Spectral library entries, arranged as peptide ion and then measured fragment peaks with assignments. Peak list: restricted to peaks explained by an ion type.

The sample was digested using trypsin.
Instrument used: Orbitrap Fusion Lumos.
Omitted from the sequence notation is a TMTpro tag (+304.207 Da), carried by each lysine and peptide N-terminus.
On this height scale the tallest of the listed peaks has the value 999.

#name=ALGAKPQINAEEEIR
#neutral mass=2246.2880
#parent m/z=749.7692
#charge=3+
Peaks
> 288.202 565 <y2>
> 305.214 466 <tag ion>
> 348.257 132 <a1>
> 376.251 531 <b1>
> 417.245 155 <y3>
> 489.334 281 <b2>
> 525.352 999 <b5^2>
> 546.283 172 <y4>
> 546.355 222 <b3>
> 617.389 201 <b4>
> 637.902 125 <b7^2>
> 751.468 273 <b9^2>
> 860.405 357 <y7>
> 879.979 222 <y13^2>
> 972.047 116 <b13-17^2>
> 973.481 122 <y8>
> 1198.605 987 <y10>
Conf.: 0.99

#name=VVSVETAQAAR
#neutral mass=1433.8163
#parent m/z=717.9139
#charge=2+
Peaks
> 229.129 94 <y2-17>
> 305.214 400 <tag ion>
> 376.289 418 <a1>
> 404.283 999 <b1>
> 503.351 337 <b2>
> 516.287 115 <y5>
> 590.380 176 <b3>
> 617.335 312 <y6>
> 689.448 120 <b4>
> 709.405 119 <p-17^2>
> 746.371 84 <y7>
> 818.498 302 <b5>
> 919.542 104 <b6>
> 920.540 119 <b6+i>
> 932.479 348 <y9>
> 972.568 69 <b7-18>
> 1031.542 414 <y10>
Conf.: 0.99

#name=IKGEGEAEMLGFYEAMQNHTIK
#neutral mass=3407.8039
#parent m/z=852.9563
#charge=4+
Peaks
> 305.214 178 <tag ion>
> 392.753 150 <y4-18^2>
> 401.759 231 <y4^2>
> 418.297 244 <b1>
> 451.320 864 <y1>
> 514.299 188 <y6-17^2>
> 518.835 126 <b4^2>
> 564.404 622 <y2>
> 611.868 341 <b6^2>
> 615.336 97 <y8-17^2>
> 647.387 260 <b7^2>
> 665.452 815 <y3>
> 711.907 672 <b8^2>
> 777.426 843 <b9^2>
> 833.968 491 <b10^2>
> 862.479 867 <b11^2>
> 862.981 999 <b11^2+i>
> 916.557 154 <y5>
> 917.555 168 <y5+i>
> 936.015 354 <b12^2>
> 936.515 474 <b12^2+i>
> 1082.068 261 <b14^2>
> 1117.591 166 <b15^2>
> 1175.644 102 <y7>
Conf.: 0.99